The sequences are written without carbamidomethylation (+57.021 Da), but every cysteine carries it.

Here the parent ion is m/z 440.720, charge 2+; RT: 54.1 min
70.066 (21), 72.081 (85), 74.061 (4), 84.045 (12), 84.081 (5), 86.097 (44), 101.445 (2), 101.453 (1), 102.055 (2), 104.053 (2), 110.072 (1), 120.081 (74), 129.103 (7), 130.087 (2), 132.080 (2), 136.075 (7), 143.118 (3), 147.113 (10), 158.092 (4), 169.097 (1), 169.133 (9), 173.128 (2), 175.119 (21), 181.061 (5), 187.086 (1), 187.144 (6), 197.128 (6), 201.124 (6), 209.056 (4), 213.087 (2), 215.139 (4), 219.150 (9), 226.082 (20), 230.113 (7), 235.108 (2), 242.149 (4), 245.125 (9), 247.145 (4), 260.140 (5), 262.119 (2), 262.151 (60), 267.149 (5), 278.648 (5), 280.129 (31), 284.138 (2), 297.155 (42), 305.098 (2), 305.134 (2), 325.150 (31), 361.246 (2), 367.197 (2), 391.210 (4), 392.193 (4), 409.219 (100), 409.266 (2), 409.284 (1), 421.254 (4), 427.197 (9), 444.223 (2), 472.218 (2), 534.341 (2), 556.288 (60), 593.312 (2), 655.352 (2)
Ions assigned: 409.219 y(3); 72.081 imm V; 120.081 imm F; 262.151 y(2); 556.288 y(4); 297.155 a(3); 325.150 b(3); 175.119 y(1); 226.082 b(2); 84.045 a(1); 245.125 y(2)-NH3; 219.150 int. VF-CO; 278.648 y(4)++; 392.193 y(3)-NH3; 391.210 y(3)-H2O; 247.145 int. VF; 209.056 b(2)-NH3; 158.092 y(1)-NH3; 655.352 y(5); 472.218 b(4); 235.108 int. FS; 444.223 a(4)
Peptide: (-17.03)-QNVFFSR - almost certain
Monoisotopic mass: 879.4239 Da
Matched intensity: 70%
Organism: Psylliodes chrysocephalus
Residues the ladder does not order: Q1-N2

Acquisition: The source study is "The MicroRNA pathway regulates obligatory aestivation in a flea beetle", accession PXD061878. Sample from Psylliodes chrysocephalus. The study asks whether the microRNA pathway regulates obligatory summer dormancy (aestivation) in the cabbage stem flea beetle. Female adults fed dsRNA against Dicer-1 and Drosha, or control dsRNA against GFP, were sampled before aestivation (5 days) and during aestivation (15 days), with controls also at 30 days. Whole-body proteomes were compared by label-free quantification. The sample: material: whole body, adult females (pool of 4). Proteins were digested with trypsin. Instrument: Q Exactive (fragmentation by HCD).